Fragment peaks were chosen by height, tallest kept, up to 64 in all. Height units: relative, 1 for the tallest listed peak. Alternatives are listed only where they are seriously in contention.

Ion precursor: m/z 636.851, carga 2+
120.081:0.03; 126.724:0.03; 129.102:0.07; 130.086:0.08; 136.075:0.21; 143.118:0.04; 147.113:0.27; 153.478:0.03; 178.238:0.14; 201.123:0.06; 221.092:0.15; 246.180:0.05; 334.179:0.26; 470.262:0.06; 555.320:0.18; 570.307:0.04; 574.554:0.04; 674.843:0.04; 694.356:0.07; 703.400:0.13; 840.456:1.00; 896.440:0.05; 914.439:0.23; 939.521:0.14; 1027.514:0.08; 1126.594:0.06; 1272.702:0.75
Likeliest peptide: YGIVHENTLVK, probability 0.50 / YGLVHENTLVK, probability 0.50
Neutral mass: 1271.687 Da
Fragment matches for the first candidate:
ion	m/z
y1	147.11
y2	246.18
y6	703.40
y7	840.46
y8	939.52
y8++	470.26
y10++	555.32
b2	221.09
b3	334.18
b5	570.31
b8	914.44
b9	1027.51
b10	1126.59
y1-H2O	129.10
y1-NH3	130.09
b8-H2O	896.44
p	1272.70
Imm-Y	136.08

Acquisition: The study covers Spodoptera frugiperda and Trichoplusia ni. Sample conditions: strain: High Five; material: cells; extract: tryptic peptides, high pH reversed-phase prefractionated; method: MaxQuant Andromeda peak list, HCD FTMS. Proteins were digested with trypsin. Where isotope peaks gave a fragment's charge, it was converted to its singly charged m/z.